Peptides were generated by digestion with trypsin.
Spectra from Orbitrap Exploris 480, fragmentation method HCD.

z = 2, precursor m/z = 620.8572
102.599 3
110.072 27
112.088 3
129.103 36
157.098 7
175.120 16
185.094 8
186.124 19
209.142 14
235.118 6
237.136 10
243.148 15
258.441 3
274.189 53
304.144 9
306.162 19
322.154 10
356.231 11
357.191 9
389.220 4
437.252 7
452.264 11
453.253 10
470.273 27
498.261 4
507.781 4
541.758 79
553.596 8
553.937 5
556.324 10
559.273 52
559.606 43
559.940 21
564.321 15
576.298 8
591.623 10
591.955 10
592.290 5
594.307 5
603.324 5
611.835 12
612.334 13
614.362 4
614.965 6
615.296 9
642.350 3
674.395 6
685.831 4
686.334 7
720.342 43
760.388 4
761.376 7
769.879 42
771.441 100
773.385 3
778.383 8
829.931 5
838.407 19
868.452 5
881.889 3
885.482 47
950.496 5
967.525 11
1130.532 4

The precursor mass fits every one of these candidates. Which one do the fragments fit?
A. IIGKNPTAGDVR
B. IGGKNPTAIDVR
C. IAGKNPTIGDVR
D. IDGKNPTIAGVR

B - IGGKNPTAIDVR.

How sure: 99%
Fragment annotation: y7 = 771.441, y2 = 274.189, y8 = 885.482, b5 = 470.273, y1 = 175.120, int(GGK) = 243.148, y11++ = 564.321, b5-H2O = 452.264, b4 = 356.231, b10 = 967.525, b5-NH3 = 453.253, int(GGKN) = 357.191, y6 = 674.395, y8-NH3 = 868.452, b10-NH3 = 950.496, int(PTAID) = 498.261, y3 = 389.220, immonium R-NH3 = 112.088